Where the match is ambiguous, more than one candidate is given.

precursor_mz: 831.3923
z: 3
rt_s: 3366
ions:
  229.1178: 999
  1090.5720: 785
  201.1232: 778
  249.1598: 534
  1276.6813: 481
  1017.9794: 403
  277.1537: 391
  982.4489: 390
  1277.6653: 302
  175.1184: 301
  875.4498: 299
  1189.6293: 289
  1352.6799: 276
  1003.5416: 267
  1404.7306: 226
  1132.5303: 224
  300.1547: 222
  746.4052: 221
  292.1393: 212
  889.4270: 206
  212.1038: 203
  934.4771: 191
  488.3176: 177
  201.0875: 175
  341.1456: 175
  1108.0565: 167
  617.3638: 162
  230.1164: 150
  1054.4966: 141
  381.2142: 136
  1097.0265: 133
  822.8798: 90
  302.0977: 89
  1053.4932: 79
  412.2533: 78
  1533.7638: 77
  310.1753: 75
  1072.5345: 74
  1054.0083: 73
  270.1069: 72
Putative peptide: VEASAAGEDEEQSVSKEEESLLR
Estimated confidence: firm
Molecular formula: C101H166N28O45 | Monoisotopic mass: 2491.1562 Da | Mass error: -0.4 ppm | Cleavages seen: 17 of 22 | Organism: Dreissena polymorpha
Assigned peaks: 175.1184 (y1); 201.0875 (int. EA); 201.1232 (a2); 229.1178 (b2); 300.1547 (b3); 302.0977 (int. GED); 488.3176 (y4); 617.3638 (y5); 746.4052 (y6); 875.4498 (y7); 889.4270 (y15^2); 982.4489 (y17^2); 1003.5416 (y8); 1017.9794 (y18^2); 1053.4932 (y19^2); 1090.5720 (y9); 1097.0265 (y20^2); 1132.5303 (y21^2); 1189.6293 (y10); 1276.6813 (y11); 1404.7306 (y12); 1533.7638 (y13)

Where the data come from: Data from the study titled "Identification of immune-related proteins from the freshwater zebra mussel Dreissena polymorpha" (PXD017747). The sample derives from Dreissena polymorpha. enzyme=trypsin. Source instrument: Q Exactive HF.